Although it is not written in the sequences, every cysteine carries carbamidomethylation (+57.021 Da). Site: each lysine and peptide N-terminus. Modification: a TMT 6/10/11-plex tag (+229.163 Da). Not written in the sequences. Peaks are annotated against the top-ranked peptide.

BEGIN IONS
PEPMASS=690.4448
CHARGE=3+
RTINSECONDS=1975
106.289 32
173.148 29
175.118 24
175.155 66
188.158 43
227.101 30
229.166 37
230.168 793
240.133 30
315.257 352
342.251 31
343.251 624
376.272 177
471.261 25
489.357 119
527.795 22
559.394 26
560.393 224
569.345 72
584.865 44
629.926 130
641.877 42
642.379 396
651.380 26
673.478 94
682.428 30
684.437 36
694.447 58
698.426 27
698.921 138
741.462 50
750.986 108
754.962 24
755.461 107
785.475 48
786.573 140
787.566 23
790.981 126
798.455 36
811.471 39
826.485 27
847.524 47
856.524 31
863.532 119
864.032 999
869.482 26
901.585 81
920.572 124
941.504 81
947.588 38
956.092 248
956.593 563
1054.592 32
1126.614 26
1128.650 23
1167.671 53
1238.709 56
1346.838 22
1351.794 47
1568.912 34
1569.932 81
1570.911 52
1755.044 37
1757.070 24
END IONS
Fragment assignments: 376.272 (y1); 489.357 (y2); 560.393 (y3); 673.478 (y4); 901.585 (y6); 629.926 (y7++); 694.447 (y8++); 750.986 (y9++); 864.032 (y11++); 343.251 (b1); 569.345 (b3); 682.428 (b4); 811.471 (b5); 584.865 (b6++); 642.379 (b7++); 698.921 (b8++); 755.461 (b9++); 790.981 (b10++); 847.524 (b11++); 315.257 (a1); 684.437 (precursor-H2O+++); 227.101 (internal PE); 826.485 (internal PELEK); 941.504 (internal PELEKD); 230.168 (tag ion)
Leading candidate: LPELEKDLIALK, probability 99%
PTMs: only the fixed ones | Error: +0.5 ppm | Matched intensity: 67% | Cleavages seen: 10 of 11 | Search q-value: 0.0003 | Protein: 3-hydroxyisobutyryl-CoA hydrolase, mitochondrial (HIBCH, Q5ZJ60) | Position in protein: 221-232 | Precursor neutral mass: 2068.313 Da

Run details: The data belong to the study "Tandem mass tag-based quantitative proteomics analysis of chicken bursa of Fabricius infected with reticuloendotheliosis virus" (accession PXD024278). Species: Gallus gallus. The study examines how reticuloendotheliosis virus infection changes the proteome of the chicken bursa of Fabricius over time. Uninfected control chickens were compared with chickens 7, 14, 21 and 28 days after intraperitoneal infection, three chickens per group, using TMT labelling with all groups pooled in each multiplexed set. The peptides come from proteins digested with trypsin. Fragmentation was carried out by HCD, with Q Exactive Plus as the instrument.